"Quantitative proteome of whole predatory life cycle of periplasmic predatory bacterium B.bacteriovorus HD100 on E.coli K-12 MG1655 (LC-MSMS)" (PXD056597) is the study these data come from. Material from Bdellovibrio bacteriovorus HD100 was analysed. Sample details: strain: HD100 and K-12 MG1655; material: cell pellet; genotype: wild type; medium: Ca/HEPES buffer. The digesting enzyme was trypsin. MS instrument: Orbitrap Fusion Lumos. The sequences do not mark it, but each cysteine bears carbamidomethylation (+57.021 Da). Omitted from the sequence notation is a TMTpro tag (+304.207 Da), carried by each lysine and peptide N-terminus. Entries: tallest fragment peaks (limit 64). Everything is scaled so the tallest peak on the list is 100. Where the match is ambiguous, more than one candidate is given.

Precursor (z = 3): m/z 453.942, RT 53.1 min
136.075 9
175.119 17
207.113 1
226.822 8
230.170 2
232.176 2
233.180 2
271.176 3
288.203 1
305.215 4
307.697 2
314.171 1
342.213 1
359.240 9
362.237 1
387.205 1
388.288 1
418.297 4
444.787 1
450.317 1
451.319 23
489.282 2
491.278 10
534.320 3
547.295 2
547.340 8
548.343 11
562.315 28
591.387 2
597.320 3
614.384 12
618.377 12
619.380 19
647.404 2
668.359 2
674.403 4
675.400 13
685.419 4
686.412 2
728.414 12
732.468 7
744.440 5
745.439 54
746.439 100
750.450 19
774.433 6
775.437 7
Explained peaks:
ion	m/z
immonium Y	136.075
whole tag	305.215
y2++	307.697
EAL internal	314.171
b1+	362.237
y1+	451.319
b2+	491.278
a3+	534.320
b3+	562.315
y2+	614.384
a4+	647.404
b4+	675.400
y3+	685.419
b5+	746.439
Ranking:
1) GEALAYK (98%)
PTMs: only the fixed ones; Calculated monoisotopic mass: 1358.8055 Da; Intensity explained: 48%; Bond coverage: 6 of 6; Protein match: Type I restriction enzyme endonuclease subunit (hsdR, Q6MH63); Organism: Bdellovibrio bacteriovorus; Order not fixed by the main ion series: none